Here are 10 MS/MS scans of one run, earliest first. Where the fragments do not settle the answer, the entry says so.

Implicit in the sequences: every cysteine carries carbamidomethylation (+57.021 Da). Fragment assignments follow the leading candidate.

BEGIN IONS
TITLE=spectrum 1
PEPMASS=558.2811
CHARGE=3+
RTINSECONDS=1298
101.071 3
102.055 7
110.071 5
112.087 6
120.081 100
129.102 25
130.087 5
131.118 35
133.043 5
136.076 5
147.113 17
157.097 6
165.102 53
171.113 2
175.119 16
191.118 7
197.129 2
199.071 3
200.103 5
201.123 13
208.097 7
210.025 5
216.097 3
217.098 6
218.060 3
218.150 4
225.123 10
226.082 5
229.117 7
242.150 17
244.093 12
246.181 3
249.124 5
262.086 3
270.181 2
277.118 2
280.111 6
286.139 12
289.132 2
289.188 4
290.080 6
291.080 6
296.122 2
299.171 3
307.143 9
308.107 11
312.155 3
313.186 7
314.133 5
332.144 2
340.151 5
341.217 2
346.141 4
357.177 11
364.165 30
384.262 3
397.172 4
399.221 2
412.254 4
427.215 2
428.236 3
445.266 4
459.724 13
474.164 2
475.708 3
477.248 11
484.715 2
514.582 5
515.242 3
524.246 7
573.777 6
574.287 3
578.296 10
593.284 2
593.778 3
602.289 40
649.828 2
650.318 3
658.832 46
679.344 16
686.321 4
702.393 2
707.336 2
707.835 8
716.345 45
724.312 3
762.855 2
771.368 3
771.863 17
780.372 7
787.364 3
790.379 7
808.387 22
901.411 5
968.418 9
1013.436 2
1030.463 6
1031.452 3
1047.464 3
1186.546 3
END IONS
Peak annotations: 101.071 -> imm(Q); 102.055 -> imm(E); 112.087 -> imm(R-NH3); 175.119 -> y1; 225.123 -> b2-NH3; 242.150 -> b2; 270.181 -> int(IGV); 286.139 -> int(DIG); 340.151 -> b3-NH3; 357.177 -> b3; 399.221 -> int(IGVE); 428.236 -> y3-NH3; 445.266 -> y3; 459.724 -> y7++; 515.242 -> y8-H2O++; 524.246 -> y8++; 573.777 -> y9++; 593.284 -> y10-H2O++; 593.778 -> y10-NH3++; 602.289 -> y10++; 649.828 -> y11-H2O++; 650.318 -> y11-NH3++; 658.832 -> y11++; 686.321 -> y5-NH3; 707.336 -> y12-H2O++; 707.835 -> y12-NH3++; 716.345 -> y12++; 771.368 -> y13-H2O++; 771.863 -> y13-NH3++; 780.372 -> y13++; 787.364 -> y6-NH3; 901.411 -> y7-NH3; 1030.463 -> y8-NH3; 1186.546 -> y10-NH3
Candidate peptides:
1. LQDIGVENTED[+14.0157]NRR - 55%
2. LQDIGVENTE[+14.0157]DNRR - 30%
Too few site-determining ions to place the modification firmly.

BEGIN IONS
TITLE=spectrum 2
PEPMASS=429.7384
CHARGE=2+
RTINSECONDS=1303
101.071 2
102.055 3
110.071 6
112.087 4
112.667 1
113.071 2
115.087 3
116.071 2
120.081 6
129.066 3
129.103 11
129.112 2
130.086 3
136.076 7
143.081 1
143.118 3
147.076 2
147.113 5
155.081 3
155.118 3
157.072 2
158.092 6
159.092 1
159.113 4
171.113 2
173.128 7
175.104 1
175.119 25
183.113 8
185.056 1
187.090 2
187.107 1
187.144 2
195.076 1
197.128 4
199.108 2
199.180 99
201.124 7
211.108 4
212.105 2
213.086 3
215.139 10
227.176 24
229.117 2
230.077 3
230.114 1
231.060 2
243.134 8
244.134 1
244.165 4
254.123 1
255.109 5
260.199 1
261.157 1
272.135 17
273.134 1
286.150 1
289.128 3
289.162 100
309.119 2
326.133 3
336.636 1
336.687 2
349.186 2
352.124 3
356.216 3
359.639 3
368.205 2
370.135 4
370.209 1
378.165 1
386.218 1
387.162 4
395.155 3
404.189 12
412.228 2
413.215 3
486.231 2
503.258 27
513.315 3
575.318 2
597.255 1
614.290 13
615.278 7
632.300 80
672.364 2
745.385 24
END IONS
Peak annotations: nothing assigned
Candidate peptides: unknown

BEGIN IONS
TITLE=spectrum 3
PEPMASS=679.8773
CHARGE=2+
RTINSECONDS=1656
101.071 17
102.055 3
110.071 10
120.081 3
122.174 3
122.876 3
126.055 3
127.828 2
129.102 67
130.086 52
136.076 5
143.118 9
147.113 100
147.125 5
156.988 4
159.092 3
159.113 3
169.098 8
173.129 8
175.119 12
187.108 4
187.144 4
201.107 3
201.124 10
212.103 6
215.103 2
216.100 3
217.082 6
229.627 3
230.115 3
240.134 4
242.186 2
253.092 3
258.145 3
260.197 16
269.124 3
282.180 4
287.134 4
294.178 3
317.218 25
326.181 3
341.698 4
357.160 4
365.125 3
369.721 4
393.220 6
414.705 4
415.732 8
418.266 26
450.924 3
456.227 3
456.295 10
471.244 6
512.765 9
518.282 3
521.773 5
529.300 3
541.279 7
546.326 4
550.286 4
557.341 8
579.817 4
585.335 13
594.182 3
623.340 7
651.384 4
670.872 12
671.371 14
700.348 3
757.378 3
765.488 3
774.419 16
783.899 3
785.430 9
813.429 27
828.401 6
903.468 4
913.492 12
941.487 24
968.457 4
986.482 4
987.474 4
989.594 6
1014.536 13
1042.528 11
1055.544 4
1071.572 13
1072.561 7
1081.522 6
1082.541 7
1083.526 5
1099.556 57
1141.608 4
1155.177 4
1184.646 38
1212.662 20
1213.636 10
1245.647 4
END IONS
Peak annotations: nothing assigned
Candidate peptides: unassigned

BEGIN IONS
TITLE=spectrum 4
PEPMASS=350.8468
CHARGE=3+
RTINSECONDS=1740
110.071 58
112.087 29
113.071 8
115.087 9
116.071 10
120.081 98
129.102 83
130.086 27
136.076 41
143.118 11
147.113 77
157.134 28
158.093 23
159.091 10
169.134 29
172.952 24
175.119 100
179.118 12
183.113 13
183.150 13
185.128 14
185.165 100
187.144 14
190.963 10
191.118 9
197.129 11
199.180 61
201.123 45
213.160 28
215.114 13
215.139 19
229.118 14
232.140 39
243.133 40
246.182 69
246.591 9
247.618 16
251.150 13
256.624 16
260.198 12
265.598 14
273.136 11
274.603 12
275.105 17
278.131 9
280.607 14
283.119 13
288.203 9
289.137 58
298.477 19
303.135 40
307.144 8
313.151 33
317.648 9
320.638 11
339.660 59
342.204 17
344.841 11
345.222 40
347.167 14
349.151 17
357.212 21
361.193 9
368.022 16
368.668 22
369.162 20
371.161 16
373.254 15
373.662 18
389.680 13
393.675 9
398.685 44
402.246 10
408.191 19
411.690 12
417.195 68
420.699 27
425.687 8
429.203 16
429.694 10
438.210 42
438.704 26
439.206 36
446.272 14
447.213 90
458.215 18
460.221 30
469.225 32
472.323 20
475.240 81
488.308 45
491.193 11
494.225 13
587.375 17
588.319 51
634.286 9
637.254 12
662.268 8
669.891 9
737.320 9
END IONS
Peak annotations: 112.087 -> imm(R-NH3); 158.093 -> y1-NH3; 175.119 -> y1; 183.150 -> a2; 215.114 -> y2-NH3; 232.140 -> y2; 313.151 -> y9+++; 344.841 -> precursor-H2O+++; 345.222 -> y3; 371.161 -> y7++; 411.690 -> y8-H2O++; 420.699 -> y8++; 446.272 -> y4; 460.221 -> y9-H2O++; 469.225 -> y9++
Candidate peptides:
1. IPVGAETLGR with a calcium ion in place of two protons (+37.947 Da); the site is not settled - 40%

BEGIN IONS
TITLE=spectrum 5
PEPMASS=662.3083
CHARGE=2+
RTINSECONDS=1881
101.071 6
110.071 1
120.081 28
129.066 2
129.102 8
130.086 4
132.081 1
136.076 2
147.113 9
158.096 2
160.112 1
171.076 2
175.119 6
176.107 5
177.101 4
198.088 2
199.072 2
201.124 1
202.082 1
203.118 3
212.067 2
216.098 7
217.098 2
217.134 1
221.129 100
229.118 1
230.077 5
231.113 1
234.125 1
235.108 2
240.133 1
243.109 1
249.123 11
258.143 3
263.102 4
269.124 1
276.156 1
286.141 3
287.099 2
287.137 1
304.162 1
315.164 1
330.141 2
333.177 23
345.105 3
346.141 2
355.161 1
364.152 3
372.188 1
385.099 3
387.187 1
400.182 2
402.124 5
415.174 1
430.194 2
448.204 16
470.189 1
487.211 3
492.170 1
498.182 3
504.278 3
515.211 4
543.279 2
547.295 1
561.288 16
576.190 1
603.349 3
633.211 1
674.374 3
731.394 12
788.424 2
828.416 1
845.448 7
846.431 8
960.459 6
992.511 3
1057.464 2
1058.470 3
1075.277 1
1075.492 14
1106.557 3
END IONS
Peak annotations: nothing assigned
Candidate peptides: no confident match

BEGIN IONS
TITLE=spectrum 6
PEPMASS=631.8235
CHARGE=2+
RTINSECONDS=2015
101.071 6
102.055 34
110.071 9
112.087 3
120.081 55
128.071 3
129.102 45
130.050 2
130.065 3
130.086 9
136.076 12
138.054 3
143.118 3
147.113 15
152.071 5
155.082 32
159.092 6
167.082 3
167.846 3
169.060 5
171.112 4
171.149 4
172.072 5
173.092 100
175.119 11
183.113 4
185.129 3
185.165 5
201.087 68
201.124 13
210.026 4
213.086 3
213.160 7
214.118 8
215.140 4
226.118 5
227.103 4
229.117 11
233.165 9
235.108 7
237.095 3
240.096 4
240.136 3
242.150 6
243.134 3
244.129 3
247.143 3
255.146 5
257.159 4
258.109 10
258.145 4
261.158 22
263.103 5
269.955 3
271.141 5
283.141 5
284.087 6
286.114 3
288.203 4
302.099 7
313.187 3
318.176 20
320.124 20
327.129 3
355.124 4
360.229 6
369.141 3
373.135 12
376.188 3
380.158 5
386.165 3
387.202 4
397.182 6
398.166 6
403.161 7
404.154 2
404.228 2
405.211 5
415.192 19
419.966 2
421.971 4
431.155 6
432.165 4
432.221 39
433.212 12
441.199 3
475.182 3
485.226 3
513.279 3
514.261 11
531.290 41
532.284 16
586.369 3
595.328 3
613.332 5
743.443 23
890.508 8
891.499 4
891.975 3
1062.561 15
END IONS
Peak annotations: nothing assigned
Candidate peptides: unidentified

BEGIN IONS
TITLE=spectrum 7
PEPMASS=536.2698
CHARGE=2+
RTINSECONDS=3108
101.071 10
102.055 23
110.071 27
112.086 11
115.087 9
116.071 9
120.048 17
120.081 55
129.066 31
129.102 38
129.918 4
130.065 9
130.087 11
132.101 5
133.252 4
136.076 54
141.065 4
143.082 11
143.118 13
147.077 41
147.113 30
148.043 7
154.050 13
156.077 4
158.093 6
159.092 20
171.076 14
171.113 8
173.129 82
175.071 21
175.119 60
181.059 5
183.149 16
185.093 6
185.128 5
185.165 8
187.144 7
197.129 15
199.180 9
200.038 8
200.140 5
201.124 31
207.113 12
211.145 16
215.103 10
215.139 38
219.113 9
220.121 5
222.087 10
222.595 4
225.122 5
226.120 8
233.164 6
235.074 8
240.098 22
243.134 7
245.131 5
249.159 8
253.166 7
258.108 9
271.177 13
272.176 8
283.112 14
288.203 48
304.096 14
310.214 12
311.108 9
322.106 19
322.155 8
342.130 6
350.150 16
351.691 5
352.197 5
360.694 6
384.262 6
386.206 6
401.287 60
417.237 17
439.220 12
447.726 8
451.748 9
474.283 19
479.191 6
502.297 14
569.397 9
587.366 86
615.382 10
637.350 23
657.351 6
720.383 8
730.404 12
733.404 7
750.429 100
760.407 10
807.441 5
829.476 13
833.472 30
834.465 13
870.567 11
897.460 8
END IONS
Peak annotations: 136.076 -> imm(Y); 147.077 -> a2; 159.092 -> imm(W); 175.071 -> b2; 258.108 -> b3-CH4SO; 271.177 -> y2-NH3; 288.203 -> y2; 304.096 -> b3-H2O; 322.106 -> b3; 384.262 -> y3-NH3; 401.287 -> y3; 587.366 -> y4; 733.404 -> y5-NH3; 750.429 -> y5; 833.472 -> y6-CH4SO; 897.460 -> y6
Candidate peptides:
1. SSM[+15.9949]YWLR[+14.0157]V - 85%
Bonds covered: 5 of 7; Order not fixed by the main ion series: R7-V8

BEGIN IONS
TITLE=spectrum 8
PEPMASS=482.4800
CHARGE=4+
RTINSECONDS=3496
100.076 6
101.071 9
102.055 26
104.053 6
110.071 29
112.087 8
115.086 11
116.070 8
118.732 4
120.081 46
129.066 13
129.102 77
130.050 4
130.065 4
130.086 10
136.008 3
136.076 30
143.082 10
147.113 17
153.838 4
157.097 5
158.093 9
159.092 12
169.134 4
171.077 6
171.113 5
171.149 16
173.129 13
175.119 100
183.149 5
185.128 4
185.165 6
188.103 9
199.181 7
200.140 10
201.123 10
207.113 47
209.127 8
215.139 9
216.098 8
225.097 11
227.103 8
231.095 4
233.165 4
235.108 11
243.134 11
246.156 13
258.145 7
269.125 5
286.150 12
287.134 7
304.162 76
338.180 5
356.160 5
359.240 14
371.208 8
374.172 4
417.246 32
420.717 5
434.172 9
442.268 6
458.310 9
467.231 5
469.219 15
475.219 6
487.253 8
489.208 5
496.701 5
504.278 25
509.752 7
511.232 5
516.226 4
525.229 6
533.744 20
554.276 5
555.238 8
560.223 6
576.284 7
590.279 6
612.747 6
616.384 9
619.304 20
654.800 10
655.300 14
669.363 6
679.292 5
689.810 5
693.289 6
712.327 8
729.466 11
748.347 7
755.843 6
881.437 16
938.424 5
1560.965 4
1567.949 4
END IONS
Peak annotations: 101.071 -> imm(Q); 102.055 -> imm(E); 112.087 -> imm(R-NH3); 158.093 -> y1-NH3; 175.119 -> y1; 200.140 -> b2; 209.127 -> y3++; 286.150 -> y2-H2O; 287.134 -> y2-NH3; 304.162 -> y2; 417.246 -> y3; 442.268 -> b4; 469.219 -> b8++; 487.253 -> y4-NH3; 504.278 -> y4; 525.229 -> b9-NH3++; 533.744 -> b9++; 590.279 -> b10++; 619.304 -> y5; 654.800 -> b11++; 655.300 -> b11++ 13C; 679.292 -> y11++; 748.347 -> y6
Candidate peptides:
1. AKLEQTLDELEDSLER + a calcium ion in place of two protons (+37.947 Da) (site open) - 90%

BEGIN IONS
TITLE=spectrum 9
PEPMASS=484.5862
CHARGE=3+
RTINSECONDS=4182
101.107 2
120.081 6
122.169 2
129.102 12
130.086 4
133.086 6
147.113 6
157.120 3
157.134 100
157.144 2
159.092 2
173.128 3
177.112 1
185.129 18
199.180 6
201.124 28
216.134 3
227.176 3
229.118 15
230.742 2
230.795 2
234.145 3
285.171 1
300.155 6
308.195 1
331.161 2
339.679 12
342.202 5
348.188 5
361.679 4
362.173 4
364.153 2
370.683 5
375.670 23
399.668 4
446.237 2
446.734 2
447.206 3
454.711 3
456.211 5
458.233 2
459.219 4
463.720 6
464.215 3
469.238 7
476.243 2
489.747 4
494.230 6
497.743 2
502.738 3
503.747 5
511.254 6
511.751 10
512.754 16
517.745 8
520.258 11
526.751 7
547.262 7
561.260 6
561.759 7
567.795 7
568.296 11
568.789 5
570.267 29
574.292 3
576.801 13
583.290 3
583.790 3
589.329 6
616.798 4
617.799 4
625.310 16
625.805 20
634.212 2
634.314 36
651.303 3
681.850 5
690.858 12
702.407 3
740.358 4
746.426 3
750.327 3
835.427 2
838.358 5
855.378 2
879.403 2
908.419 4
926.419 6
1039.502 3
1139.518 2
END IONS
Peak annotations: 101.107 -> imm(K); 129.102 -> y1-H2O; 130.086 -> y1-NH3; 147.113 -> y1; 216.134 -> y2-H2O; 234.145 -> y2; 300.155 -> b3; 331.161 -> y3-NH3; 342.202 -> int(VEI); 348.188 -> y3; 454.711 -> y8-H2O++; 458.233 -> y4-H2O; 459.219 -> y4-NH3; 463.720 -> y8++; 476.243 -> y4; 511.254 -> y9-H2O++; 511.751 -> y9-NH3++; 520.258 -> y9++; 567.795 -> y10-H2O++; 568.296 -> y10-NH3++; 576.801 -> y10++; 589.329 -> y5; 681.850 -> y12-H2O++; 690.858 -> y12++; 702.407 -> y6; 750.327 -> b7; 838.358 -> y7-NH3; 855.378 -> y7; 908.419 -> y8-H2O; 926.419 -> y8; 1039.502 -> y9
Candidate peptides:
1. AVEILADIIQNSK with a calcium ion in place of two protons (+37.947 Da) (unlocalised) - 90%

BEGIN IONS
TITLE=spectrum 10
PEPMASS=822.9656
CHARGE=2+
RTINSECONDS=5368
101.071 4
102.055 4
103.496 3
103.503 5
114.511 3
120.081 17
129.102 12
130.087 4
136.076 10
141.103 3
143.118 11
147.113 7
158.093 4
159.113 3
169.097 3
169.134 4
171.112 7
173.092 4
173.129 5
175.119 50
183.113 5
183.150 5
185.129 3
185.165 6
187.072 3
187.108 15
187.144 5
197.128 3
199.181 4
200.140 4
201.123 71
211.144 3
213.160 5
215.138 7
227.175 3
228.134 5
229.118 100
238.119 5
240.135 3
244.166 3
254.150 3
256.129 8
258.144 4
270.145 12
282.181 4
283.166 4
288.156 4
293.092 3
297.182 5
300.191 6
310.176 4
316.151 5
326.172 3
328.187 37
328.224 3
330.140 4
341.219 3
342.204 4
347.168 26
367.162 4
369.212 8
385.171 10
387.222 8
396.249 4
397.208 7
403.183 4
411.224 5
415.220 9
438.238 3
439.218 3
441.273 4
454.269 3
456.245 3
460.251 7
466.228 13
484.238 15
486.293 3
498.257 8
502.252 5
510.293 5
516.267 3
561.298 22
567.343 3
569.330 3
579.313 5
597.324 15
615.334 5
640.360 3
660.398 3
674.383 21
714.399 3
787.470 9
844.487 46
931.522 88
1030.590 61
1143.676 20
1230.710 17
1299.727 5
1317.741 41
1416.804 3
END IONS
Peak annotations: nothing assigned
Candidate peptides: unknown

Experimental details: Protein digestion was performed with trypsin. Note that the data were acquired on Q Exactive Plus with HCD fragmentation.